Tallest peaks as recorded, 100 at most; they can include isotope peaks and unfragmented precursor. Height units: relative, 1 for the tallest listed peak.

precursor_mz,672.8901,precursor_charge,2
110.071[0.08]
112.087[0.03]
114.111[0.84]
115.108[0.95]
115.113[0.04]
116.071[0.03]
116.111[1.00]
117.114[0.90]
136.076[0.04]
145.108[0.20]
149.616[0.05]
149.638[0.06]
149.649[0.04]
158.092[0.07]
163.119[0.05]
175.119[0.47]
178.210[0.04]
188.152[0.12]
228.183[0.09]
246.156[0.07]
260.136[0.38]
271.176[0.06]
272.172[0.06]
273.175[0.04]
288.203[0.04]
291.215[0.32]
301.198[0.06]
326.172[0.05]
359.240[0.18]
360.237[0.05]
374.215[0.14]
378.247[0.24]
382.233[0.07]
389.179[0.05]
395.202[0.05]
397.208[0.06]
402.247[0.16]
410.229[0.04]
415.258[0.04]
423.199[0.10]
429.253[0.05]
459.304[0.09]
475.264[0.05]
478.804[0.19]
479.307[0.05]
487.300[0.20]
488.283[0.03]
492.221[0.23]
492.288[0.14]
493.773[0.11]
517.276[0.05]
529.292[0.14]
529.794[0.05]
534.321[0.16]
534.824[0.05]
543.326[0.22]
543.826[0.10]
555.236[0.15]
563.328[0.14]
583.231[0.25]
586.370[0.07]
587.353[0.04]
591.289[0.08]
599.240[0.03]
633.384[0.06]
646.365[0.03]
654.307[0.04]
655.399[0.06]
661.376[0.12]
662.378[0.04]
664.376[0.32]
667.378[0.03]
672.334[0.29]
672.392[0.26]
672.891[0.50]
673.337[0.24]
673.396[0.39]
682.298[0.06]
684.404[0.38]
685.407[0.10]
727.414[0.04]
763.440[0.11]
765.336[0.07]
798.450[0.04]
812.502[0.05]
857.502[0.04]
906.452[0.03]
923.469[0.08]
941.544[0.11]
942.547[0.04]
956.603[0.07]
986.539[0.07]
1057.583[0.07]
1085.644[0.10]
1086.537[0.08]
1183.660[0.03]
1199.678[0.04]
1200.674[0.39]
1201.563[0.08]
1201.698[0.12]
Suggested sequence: [+144.1021]-DEK[+144.1021]PVEAIR, confident
Mods: an iTRAQ 4-plex tag on the N-terminus and an iTRAQ 4-plex tag on K3
Molecular formula: C53[13C]6H101N15[15N]2O18
Matched intensity: 60%
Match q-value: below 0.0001
Source protein: DnaJ homolog subfamily C member 3 (Dnajc3, Q91YW3)
Position in protein: 319-327
Organism: Mus musculus
Residues the ladder does not order: none
Labelled peaks: imm(R-NH3) = 112.087, tag reporter = 114.111, tag reporter = 115.108, tag reporter = 115.113, tag reporter = 116.111, tag reporter = 117.114, cleaved tag = 145.108, y_1-NH3 = 158.092, y_1 = 175.119, b_1 = 260.136, y_2-NH3 = 271.176, y_2 = 288.203, int(PVE) = 326.172, y_3 = 359.240, b_2 = 389.179, int(PVEA) = 397.208, b_5 2+ = 429.253, y_7 2+ = 478.804, y_7 2+ iso1 = 479.307, y_4 = 488.283, b_6 2+ = 493.773, b_7 2+ = 529.292, b_7 2+ iso1 = 529.794, y_8-H2O 2+ = 534.321, y_8-H2O 2+ iso1 = 534.824, y_8 2+ = 543.326, y_8 2+ iso1 = 543.826, y_5 = 587.353, a_3 = 633.384, b_3 = 661.376, b_3 iso1 = 662.378, precursor-NH3 2+ = 664.376, y_6-NH3 = 667.378, precursor 2+ = 672.891, precursor 2+ iso1 = 673.396, y_6 = 684.404, y_6 iso1 = 685.407, b_5 = 857.502, y_7 = 956.603, b_6 = 986.539, b_7 = 1057.583, y_8 = 1085.644

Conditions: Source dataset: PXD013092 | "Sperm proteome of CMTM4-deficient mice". Sampled organism(s): Mus musculus. Digested with trypsin. Measured on Q Exactive.